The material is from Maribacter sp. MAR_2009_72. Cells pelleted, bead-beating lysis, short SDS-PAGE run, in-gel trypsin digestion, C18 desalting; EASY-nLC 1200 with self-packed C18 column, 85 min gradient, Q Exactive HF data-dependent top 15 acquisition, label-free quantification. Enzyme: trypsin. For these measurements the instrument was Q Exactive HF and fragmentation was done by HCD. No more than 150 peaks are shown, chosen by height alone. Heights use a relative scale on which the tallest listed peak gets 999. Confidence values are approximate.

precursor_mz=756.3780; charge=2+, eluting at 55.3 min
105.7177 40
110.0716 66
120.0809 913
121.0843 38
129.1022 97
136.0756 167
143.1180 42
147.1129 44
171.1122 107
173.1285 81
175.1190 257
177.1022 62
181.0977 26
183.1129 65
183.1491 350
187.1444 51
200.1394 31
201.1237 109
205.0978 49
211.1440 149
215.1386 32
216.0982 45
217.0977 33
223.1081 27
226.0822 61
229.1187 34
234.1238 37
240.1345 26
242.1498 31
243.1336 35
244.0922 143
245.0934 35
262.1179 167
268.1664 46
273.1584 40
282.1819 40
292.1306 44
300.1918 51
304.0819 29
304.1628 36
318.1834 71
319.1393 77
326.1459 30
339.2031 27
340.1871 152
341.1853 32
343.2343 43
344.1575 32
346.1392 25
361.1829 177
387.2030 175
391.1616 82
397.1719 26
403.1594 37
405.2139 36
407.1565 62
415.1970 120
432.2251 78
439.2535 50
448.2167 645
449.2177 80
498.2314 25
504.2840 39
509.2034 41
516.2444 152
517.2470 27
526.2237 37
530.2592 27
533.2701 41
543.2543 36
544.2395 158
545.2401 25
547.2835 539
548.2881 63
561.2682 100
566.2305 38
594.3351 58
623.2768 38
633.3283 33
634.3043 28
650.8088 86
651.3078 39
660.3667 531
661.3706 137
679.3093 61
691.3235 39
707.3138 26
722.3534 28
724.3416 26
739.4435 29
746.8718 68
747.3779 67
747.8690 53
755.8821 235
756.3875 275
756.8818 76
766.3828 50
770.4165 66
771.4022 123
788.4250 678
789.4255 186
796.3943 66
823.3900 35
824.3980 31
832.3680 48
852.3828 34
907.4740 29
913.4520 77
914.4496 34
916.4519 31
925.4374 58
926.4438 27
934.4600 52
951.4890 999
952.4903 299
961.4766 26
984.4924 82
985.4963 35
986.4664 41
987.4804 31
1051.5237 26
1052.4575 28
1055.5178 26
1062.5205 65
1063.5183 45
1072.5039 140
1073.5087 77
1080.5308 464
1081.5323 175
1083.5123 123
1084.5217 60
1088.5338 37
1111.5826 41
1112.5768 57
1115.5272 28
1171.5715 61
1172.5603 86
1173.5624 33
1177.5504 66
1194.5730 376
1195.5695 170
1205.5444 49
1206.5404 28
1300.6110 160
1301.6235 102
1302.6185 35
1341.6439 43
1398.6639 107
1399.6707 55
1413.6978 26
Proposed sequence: LGFNEYQLVSGER (confident)
Mods: none
Chemical formula: C67H102N18O22
Monoisotopic mass: 1510.7416 Da
Intensity explained: 64%
Bond coverage: 12 of 12
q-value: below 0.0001
Observed mass: 1510.741 Da
Order not shown by the fragments: none
Annotated peaks:
- 175.1190: y1
- 304.1628: y2
- 361.1829: y3
- 448.2167: y4
- 547.2835: y5
- 660.3667: y6
- 788.4250: y7
- 951.4890: y8
- 1080.5308: y9
- 1194.5730: y10
- 1341.6439: y11
- 1398.6639: y12
- 171.1122: b2
- 318.1834: b3
- 432.2251: b4
- 561.2682: b5
- 852.3828: b7
- 344.1575: y3-NH3
- 530.2592: y5-NH3
- 770.4165: y7-H2O
- 771.4022: y7-NH3
- 934.4600: y8-NH3
- 1062.5205: y9-H2O
- 1177.5504: y10-NH3
- 691.3235: y12-NH3++
- 415.1970: b4-NH3
- 543.2543: b5-H2O
- 544.2395: b5-NH3
- 143.1180: a2
- 533.2701: a5
- 824.3980: a7
- 177.1022: int(GF-CO)
- 205.0978: int(GF)
- 216.0982: int(NE-CO)
- 226.0822: int(NE-H2O)
- 234.1238: int(FN-CO)
- 242.1498: int(QL)
- 244.0922: int(NE)
- 262.1179: int(FN)
- 282.1819: int(LVS-H2O)
- 292.1306: int(YQ)
- 300.1918: int(LVS)
- 319.1393: int(GFN)
- 391.1616: int(FNE)
- 405.2139: int(YQL)
- 407.1565: int(NEY)
- 504.2840: int(YQLV)
- 120.0809: immonium F
- 136.0756: immonium Y
- 121.0843: immonium F M+1
- 245.0934: int(NE) M+1
- 449.2177: y4 M+1
- 545.2401: b5-NH3 M+1
- 548.2881: y5 M+1
- 661.3706: y6 M+1
- 789.4255: y7 M+1
- 952.4903: y8 M+1
- 1063.5183: y9-H2O M+1
- 1081.5323: y9 M+1
- 1195.5695: y10 M+1
- 1399.6707: y12 M+1